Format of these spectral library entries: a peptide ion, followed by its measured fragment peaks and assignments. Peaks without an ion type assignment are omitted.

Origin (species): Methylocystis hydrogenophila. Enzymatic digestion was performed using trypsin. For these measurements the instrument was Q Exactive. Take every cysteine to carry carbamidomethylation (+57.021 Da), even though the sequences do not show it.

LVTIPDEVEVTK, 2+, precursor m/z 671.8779
129.103	6	y1-H2O
130.086	3	y1-NH3
147.113	7	y1
183.149	43	int(IP-CO)
185.165	62	a2
187.144	22	int(TI-CO)
201.124	6	int(VT)
211.144	19	int(IP)
213.160	47	b2
215.139	21	int(TI)
248.161	4	y2
296.197	39	b3-H2O
314.207	39	b3
342.130	7	int(PDE)
347.229	3	y3
409.282	9	b4-H2O
427.218	7	int(TIPD)
441.198	6	int(PDEV)
458.735	37	y8++
476.271	8	y4
515.277	5	y9++
570.241	12	int(PDEVE)
575.339	4	y5
669.307	10	int(PDEVEV)
704.378	5	y6
819.405	4	y7
916.459	100	y8
1029.547	11	y9
1130.594	40	y10
How sure: almost certain

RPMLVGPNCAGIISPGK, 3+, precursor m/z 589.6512
129.102	16	y1-H2O
130.086	7	y1-NH3
133.043	13	imm(C(cam))
143.118	21	int(GI-CO)
147.113	15	y1
155.082	7	int(GP)
171.113	13	int(GI)
201.123	7	int(IS)
204.134	16	y2
212.103	13	int(PN)
269.124	14	int(GPN)
283.177	8	y3-H2O
301.187	100	y3
388.219	52	y4
433.239	8	b8++
470.293	7	a4
498.285	29	b4
501.304	35	y5
513.255	29	b9++
557.286	8	y11++
569.357	18	a5
577.284	7	b11++
597.355	63	b5
614.390	10	y6
654.376	71	b6
671.409	84	y7
742.445	31	y8
865.472	34	b8
902.477	14	y9
1025.504	7	b9
1136.540	9	b11-NH3
1153.556	17	b11
How sure: almost certain

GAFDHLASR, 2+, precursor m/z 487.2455
86.097	19	imm(L/I)
101.071	30	a2
110.072	23	imm(H)
112.087	3	imm(R-NH3)
120.081	100	imm(F)
129.066	20	b2
158.093	9	y1-NH3
175.119	44	y1
235.109	2	int(FD-CO)
251.150	5	int(HL)
253.094	7	int(DH)
262.150	10	y2
263.102	13	int(FD)
276.133	5	b3
292.169	60	y5++
333.188	43	y3
340.677	8	y6-H2O++
349.682	31	y6++
400.161	7	int(FDH)
414.211	11	y7-H2O++
423.217	48	y7++
446.272	51	y4
449.732	2	y8-H2O++
458.736	23	y8++
478.240	15	p-H2O++
500.224	12	a5
528.220	15	b5
583.331	49	y5
613.305	2	a6
641.303	7	b6
698.358	49	y6
712.340	4	b7
845.430	26	y7
How sure: almost certain

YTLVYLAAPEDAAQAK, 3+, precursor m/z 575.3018
129.102	25	y1-H2O
130.086	10	y1-NH3
136.076	47	imm(Y)
147.113	16	y1
201.123	16	y2-NH3
237.124	12	a2
258.109	23	int(DAA)
329.183	11	y3-NH3
342.129	15	int(PED)
360.193	18	b3-H2O
376.223	11	int(LVY)
415.206	100	y8++
417.246	12	y4
477.272	14	b4
488.284	17	y5
603.310	41	y6
753.419	11	b6
829.406	87	y8
900.441	12	y9
971.477	14	y10
How sure: almost certain